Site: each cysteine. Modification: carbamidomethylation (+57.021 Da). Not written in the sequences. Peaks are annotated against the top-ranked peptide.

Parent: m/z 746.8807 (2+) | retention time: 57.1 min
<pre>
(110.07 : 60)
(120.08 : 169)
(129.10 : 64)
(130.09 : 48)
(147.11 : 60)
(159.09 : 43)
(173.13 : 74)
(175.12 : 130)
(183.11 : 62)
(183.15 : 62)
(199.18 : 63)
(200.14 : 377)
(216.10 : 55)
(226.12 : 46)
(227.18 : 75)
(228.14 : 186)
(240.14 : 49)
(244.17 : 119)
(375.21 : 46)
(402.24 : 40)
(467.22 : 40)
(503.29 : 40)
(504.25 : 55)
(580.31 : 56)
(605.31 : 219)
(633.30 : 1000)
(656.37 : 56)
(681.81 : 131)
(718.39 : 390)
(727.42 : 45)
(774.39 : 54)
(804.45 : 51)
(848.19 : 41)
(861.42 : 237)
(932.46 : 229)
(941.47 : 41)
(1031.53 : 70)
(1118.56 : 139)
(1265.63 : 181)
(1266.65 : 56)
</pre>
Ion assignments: a2 at 200.14, y7 at 861.42, y8 at 932.46, b2 at 228.14, y11 at 1265.63, immonium F at 120.08, y10 at 1118.56, y1 at 175.12, y9 at 1031.53, immonium H at 110.07, y4 at 580.31, internal ASG at 216.10, y6 at 774.39, b3 at 375.21, y3 at 467.22
Suggested sequence: NIFSVASGHLYER 99%
Mods: none
Share of listed intensity explained: 41%
Order not shown by the fragments: N1-I2, G8-H9, Y11-E12

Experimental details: The sample analysed here came from Homo sapiens. Peptides were fragmented with HCD.